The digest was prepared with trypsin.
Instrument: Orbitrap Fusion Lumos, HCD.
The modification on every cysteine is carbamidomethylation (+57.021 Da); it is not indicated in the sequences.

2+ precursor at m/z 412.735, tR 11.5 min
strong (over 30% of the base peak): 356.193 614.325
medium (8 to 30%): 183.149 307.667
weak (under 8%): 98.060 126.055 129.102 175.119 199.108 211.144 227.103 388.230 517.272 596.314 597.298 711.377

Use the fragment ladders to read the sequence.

The precursor sits at m/z 412.735 with charge 2+, so the neutral mass is 823.455 Da.

y series | from C-terminus | start H2O + H+ (19.018):
y1 175.119: +156.101 = R
y3 388.230: +213.111 = a mass that would fit G + R, or N + V
y4 517.272: +129.042 = E
y5 614.325: +97.053 = P
y6 711.377: +97.052 = P
Step from the last y ion to MH+: 113.09 = L/I

The steps fix LPPE[213.111]R, where a mass stands for residues that they leave open. L = Leu or Ile.

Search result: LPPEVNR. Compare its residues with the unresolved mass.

- VN: calculated 213.111, observed 213.111
Peptide mass: 823.455 Da (calculated).

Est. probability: 99%
Fragment assignments:
175.119: y1
183.149: a2
199.108: PE-CO internal
211.144: b2
227.103: PE internal
307.667: y5++
356.193: y6++
388.230: y3
517.272: y4
596.314: y5-H2O
597.298: y5-NH3
614.325: y5
711.377: y6